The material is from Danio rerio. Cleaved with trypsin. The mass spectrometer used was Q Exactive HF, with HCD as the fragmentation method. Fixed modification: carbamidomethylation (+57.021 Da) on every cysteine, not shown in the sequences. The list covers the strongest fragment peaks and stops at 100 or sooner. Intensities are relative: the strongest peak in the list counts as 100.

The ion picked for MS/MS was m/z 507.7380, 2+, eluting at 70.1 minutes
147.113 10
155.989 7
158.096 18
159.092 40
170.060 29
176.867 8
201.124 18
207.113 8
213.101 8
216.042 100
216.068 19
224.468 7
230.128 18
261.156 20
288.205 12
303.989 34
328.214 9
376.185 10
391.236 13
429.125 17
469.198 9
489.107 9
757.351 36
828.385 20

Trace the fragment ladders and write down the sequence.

The precursor has m/z 507.7380 and charge 2+, which gives a neutral mass of 1013.461 Da.

y series, reading in from the C-terminus, initial value water plus a proton (19.018):
y1 147.113: +128.095 = K
y2 261.156: +114.043 = N
y3 376.185: +115.029 = D
y? 757.351: +381.166 = a gap, left open
y? 828.385: +71.034 = A
From the last y ion to the whole peptide (MH+): 186.08 = W

So far the sequence reads WA<gap 381.166>DNK, with masses in place of the unread parts.

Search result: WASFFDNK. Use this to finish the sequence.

381.166 = SFF (calculated 381.169)
Whole peptide: calculated 1013.461 Da, measured 1013.461.

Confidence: 0.99
Labelled peaks:
| m/z | ion |
|---|---|
| 147.113 | y1 |
| 261.156 | y2 |
| 376.185 | y3 |
| 757.351 | y6 |
| 828.385 | y7 |
| 230.128 | a2 |
| 159.092 | imm. W |